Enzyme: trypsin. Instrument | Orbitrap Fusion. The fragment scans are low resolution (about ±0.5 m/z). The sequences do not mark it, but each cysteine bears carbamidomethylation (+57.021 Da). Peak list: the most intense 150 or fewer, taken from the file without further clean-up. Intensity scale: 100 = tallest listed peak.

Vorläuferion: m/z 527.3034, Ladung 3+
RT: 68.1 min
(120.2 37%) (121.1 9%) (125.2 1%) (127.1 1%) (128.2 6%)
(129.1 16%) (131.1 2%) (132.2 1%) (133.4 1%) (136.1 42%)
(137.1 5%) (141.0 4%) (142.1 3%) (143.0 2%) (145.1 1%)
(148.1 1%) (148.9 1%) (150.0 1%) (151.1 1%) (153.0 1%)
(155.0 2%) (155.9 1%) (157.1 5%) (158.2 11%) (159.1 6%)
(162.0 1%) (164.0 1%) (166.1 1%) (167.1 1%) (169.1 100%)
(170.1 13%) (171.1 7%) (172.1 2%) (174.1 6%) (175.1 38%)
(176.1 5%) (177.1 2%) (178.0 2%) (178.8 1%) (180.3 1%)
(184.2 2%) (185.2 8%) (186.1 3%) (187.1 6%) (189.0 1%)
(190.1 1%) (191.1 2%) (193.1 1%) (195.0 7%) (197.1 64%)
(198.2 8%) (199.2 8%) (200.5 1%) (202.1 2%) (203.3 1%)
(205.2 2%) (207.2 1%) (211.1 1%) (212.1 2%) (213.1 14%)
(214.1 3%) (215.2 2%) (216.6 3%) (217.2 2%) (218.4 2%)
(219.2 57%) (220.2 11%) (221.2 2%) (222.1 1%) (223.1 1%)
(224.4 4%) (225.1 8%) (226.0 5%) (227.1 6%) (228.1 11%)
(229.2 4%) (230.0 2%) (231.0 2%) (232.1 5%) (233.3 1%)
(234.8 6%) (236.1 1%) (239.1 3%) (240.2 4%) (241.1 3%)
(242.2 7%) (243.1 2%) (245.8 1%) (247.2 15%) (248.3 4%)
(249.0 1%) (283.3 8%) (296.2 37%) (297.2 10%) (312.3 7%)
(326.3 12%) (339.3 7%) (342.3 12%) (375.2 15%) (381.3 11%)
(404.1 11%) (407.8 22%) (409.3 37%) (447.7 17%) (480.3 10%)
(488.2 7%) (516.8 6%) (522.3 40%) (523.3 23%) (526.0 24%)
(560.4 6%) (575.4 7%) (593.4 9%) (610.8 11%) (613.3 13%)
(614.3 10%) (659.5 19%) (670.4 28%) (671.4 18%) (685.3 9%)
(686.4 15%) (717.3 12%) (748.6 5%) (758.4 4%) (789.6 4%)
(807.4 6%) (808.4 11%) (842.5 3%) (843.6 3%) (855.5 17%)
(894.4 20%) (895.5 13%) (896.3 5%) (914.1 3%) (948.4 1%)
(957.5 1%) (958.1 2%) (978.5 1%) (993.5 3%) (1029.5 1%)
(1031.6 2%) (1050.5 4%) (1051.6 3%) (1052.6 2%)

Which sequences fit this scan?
{"FVLGLGVSHGPLVER": 0.99}

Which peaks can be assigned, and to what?
- y1, 175.1
- y5, 613.3
- y6, 670.4
- y7, 807.4
- y7++, 404.1
- y8, 894.4
- y8++, 447.7
- y9, 993.5
- y10, 1050.5
- y12++, 610.8
- y12+++, 407.8
- y14++, 717.3
- b2, 247.2
- b7, 686.4
- y1-H2O, 157.1
- y1-NH3, 158.2
- b3-H2O, 342.3
- a2, 219.2
- imm F, 120.2
- y8 iso1, 895.5

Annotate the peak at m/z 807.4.
The identity of the m/z 807.4 peak is y7: the last 7 residues (HGPLVER), charge 1+.

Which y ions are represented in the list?
y1, y5, y6, y7, y8, y9, y10, y12 and y14.

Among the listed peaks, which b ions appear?
b2 and b7.

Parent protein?
Luciferase-like domain-containing protein (MSMEI_0725, I7F6J0), residues 100 to 114.